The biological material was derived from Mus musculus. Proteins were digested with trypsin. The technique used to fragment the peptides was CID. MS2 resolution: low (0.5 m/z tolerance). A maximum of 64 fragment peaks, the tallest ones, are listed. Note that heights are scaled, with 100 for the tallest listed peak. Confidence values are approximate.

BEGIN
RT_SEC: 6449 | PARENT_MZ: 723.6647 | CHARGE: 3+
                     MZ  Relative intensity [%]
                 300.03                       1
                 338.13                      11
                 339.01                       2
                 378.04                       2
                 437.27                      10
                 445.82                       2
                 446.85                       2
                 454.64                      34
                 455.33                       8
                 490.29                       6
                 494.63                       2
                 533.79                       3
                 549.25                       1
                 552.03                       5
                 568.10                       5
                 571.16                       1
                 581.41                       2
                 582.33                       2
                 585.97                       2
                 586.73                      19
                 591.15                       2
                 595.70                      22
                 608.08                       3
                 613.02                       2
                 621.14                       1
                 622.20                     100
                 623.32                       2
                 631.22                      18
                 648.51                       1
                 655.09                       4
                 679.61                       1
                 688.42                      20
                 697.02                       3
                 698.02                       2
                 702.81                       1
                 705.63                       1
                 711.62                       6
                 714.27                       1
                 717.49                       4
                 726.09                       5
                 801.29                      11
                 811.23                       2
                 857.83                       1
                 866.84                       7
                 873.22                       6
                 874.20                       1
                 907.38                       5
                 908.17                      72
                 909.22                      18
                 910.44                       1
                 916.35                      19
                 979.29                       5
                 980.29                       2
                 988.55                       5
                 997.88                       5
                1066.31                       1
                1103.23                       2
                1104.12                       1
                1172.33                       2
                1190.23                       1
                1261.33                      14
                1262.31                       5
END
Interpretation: [TMT6plex]-FDYAFDDSAPNEMVYR
Assignment confidence: firm, 99%
PTMs: a TMT 6/10/11-plex tag on the N-terminus | Calculated monoisotopic mass: 2167.9724 Da | Mass error: -0.0 ppm | Share of listed intensity explained: 84% | Protein match: Kinesin-like protein KIF2A (Kif2a, P28740) | Residues: 275-290 | Taxon: Mus musculus | Order taken from the database: F1-Y3
Interpreted peaks:
- b9-H2O²⁺, 622.20
- y7, 908.17
- y7²⁺, 454.64
- b8²⁺, 595.70
- b14²⁺, 916.35
- b8-H2O²⁺, 586.73
- y7+i, 909.22
- b9²⁺, 631.22
- b9, 1261.33
- y2, 338.13
- b12²⁺, 801.29
- y3 or b5²⁺, 437.27
- b13²⁺, 866.84
- b5, 873.22
- y8²⁺, 490.29
- b15²⁺, 997.88
- y8, 979.29
- b4, 726.09
- y4, 568.10
- b9+i, 1262.31
- b14-H2O²⁺, 907.38
- prec-H2O³⁺, 717.49
- b3, 655.09
- y5, 697.02
- y9²⁺, 533.79
- b7, 1103.23
- y6, 811.23
- y10-H2O²⁺, 582.33
- y10²⁺, 591.15
- y8+i, 980.29
- b5+i, 874.20
- b7+i, 1104.12